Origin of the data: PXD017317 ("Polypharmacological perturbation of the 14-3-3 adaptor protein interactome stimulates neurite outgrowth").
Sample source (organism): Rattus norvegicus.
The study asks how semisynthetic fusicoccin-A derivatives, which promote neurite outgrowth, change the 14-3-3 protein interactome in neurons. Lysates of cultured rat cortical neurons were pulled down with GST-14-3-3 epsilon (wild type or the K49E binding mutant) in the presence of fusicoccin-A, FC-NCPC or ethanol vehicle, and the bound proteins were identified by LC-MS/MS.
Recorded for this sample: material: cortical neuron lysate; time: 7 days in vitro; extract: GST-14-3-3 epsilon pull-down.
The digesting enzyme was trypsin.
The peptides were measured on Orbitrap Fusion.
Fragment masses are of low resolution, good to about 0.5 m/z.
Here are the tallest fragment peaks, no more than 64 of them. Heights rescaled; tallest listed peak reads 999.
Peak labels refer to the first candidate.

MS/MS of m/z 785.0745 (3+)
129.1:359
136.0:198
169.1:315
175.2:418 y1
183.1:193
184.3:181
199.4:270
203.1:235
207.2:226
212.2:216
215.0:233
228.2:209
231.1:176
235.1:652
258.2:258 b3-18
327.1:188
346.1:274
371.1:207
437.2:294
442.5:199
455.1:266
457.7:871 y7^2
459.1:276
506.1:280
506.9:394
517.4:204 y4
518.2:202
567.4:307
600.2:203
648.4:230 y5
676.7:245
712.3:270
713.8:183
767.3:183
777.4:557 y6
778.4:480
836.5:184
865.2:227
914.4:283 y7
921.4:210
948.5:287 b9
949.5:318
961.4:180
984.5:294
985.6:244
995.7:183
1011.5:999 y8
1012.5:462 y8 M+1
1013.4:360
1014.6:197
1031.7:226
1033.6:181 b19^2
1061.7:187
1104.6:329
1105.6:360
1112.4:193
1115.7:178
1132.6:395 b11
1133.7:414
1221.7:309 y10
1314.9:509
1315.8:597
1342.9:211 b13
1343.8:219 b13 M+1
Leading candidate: TSSASRPNFLAPLPHEMTQLR, firm
Modifications: none; Molecular formula: C102H165N31O31S; Monoisotopic mass: 2352.2008 Da; Share of listed intensity explained: 31%; Bonds covered: 9 of 20; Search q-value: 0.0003; Order not fixed by the main ion series: T1-F9, L10-A11, P12-L13, T18-Q19